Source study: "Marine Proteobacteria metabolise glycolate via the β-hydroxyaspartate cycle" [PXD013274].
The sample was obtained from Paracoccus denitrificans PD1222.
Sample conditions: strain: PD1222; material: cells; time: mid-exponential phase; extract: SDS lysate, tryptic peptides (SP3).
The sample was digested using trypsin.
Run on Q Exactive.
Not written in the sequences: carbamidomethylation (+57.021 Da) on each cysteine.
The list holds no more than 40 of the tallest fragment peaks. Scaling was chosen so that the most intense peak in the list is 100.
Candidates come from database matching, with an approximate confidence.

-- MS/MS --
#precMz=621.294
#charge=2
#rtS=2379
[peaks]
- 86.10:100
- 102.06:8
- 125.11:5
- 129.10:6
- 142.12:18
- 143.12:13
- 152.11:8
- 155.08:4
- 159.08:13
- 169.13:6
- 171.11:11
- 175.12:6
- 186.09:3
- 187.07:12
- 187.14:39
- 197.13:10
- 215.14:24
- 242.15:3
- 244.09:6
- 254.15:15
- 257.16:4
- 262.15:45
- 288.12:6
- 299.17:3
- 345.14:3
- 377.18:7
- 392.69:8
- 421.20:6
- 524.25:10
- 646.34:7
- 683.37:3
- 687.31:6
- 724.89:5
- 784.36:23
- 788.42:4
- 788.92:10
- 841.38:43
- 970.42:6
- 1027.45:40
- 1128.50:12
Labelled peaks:
| m/z | ion |
|---|---|
| 86.10 | L/I immonium |
| 102.06 | E immonium |
| 155.08 | internal GP |
| 159.08 | internal TG |
| 175.12 | y1 |
| 187.07 | internal GE |
| 187.14 | a2 |
| 197.13 | b2-H2O |
| 215.14 | b2 |
| 244.09 | internal GEG |
| 254.15 | b3-H2O |
| 262.15 | y2 |
| 288.12 | internal TGE |
| 345.14 | internal TGEG |
| 377.18 | y3 |
| 392.69 | y6²⁺ |
| 421.20 | y7²⁺ |
| 524.25 | y4 |
| 687.31 | y5 |
| 784.36 | y6 |
| 841.38 | y7 |
| 970.42 | y8 |
| 1027.45 | y9 |
| 1128.50 | y10 |
Candidates, best first:
1. LTGEGPYFDSR, 99%
Modified residues: none
Elemental formula: C55H80N14O19
Calculated mass: 1240.5724 Da
Bonds covered: 10 of 10
Species: Paracoccus denitrificans
Measured neutral mass: 1240.573 Da